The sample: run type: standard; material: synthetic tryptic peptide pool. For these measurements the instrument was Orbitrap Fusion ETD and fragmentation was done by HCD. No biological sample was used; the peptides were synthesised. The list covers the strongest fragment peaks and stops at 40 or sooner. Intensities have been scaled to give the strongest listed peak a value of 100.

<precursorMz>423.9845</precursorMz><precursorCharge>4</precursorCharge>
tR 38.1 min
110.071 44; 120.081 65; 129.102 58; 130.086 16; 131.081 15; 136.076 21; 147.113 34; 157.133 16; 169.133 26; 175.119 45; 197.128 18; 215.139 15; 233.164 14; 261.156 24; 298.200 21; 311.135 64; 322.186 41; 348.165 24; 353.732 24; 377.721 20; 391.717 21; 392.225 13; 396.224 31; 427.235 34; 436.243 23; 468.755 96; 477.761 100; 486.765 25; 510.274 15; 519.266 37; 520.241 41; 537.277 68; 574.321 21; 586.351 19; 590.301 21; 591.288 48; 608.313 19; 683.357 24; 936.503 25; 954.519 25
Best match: EALLHHVATIANTFR
Conf.: very likely, 90%
Next best: -
Intensity explained: 52% | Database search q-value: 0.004
Peak identities: immonium H (110.071); immonium F (120.081); y1 (175.119); int TI-H2O (197.128); int TI (215.139); y2 (322.186); b7-H2O++ (391.717); b7-H2O++ iso1 (392.225); b8-H2O++ (427.235); b8++ (436.243); b9-H2O++ (477.761); b9++ (486.765); y4-H2O (519.266); y4 (537.277); y5-H2O (590.301); y5-NH3 (591.288); y5 (608.313); b6-H2O (683.357); b9-H2O (954.519)